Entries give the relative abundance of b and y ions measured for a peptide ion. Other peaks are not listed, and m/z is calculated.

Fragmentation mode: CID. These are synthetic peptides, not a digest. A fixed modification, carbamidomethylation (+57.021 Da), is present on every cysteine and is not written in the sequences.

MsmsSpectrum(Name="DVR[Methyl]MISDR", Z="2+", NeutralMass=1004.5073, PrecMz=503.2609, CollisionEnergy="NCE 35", productMz=[175.119,396.213,445.747,490.262,621.302,629.344,716.376,831.403], i=[60,20,1000,10,40,10,50,130], annotation=["y1","y6^2+","y7^2+","y4","y5","b5","b6","b7"])

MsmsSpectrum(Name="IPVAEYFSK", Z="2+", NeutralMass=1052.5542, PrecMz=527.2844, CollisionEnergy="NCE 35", productMz=[211.144,310.213,381.250,422.216,470.742,510.292,544.277,673.356,744.356,820.424,843.425,940.477], i=[50,20,20,30,1000,30,30,60,160,10,190,120], annotation=["b2","b3","b4","y7^2+","y8^2+","b5","y4","b6","y6","b7","y7","y8"])

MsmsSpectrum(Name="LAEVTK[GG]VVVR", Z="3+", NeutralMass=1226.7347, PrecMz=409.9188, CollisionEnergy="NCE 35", productMz=[175.119,185.128,187.132,236.666,274.187,314.171,357.735,373.256,378.716,413.239,428.250,457.793,472.324,477.785,514.287,522.314,527.319,557.833,714.462,756.425,815.510,855.493], i=[130,300,70,70,510,190,290,990,260,30,170,330,670,100,330,1000,60,670,30,70,10,70], annotation=["y1","b2","y3^2+","y4^2+","y2","b3","y5^2+","y3","b6^2+","b4","b7^2+","y7^2+","y4","b8^2+","b5","y8^2+","b9^2+","y9^2+","y5","b6","y6","b7"])

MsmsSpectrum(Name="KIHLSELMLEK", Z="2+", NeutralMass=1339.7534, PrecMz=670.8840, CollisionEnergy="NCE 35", productMz=[242.186,276.155,354.706,379.245,389.239,411.248,425.223,476.768,492.329,520.280,533.310,550.294,579.361,597.831,606.836,633.364,708.404,762.407,821.488,849.439,952.528,962.523,1065.613,1099.582,1194.655,1212.666], i=[44,89,22,67,67,67,111,44,156,222,44,1000,222,133,355,156,67,89,89,489,111,378,178,355,222,200], annotation=["b2","y2","b6^2+","b3","y3","b7^2+","y7^2+","b8^2+","b4","y4","b9^2+","y9^2+","b5","b10^2+","y10^2+","y5","b6","y6","b7","y7","b8","y8","b9","y9","b10","y10"])

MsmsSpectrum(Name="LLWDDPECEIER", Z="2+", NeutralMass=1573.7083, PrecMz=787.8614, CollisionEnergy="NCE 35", productMz=[304.162,413.255,417.246,418.184,466.711,524.224,528.282,546.288,581.738,643.309,674.777,706.319,731.319,740.361,835.361,869.404,932.414,1029.435,1047.441,1158.477,1162.468,1271.561,1348.547,1400.604], i=[30,40,100,20,20,50,80,40,10,210,1000,60,90,20,30,20,580,30,280,30,260,40,160,30], annotation=["y2","b3","y3","y6^2+","y7^2+","y8^2+","b4","y4","y9^2+","b5","y10^2+","y5","y11^2+","b6","y6","b7","y7","b8","y8","b9","y9","b10","y10","b11"])